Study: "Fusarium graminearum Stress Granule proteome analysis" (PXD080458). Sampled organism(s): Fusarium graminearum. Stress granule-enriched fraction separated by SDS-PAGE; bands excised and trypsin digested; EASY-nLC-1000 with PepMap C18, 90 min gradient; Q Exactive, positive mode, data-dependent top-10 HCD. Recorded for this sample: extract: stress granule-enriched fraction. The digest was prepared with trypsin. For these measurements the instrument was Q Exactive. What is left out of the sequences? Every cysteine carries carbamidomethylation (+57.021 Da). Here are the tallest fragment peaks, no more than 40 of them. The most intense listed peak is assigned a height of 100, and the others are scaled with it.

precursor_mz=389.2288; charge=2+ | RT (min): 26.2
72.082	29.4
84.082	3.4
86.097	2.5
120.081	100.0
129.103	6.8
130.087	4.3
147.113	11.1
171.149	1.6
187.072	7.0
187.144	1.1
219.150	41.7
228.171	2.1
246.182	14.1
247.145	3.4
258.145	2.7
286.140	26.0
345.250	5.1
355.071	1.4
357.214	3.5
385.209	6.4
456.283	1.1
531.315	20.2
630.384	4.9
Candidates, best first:
- FVGEVVK	0.99
Mods: none | Share of listed intensity explained: 96% | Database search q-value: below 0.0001 | Protein: Mannitol dehydrogenase (FUG_LOCUS170439, Q86ZP3) | Species: Gibberella zeae | Stretches of unproven order: G3-E4
Peak labels: y1 at 147.113; y2 at 246.182; y3 at 345.250; y5 at 531.315; y6 at 630.384; b2 at 247.145; y1-H2O at 129.103; y1-NH3 at 130.087; y2-H2O at 228.171; y4-H2O at 456.283; a2 at 219.150; internal GE at 187.072; internal VGE at 286.140; internal VGEV at 385.209; immonium V at 72.082; immonium K-NH3 at 84.082; immonium F at 120.081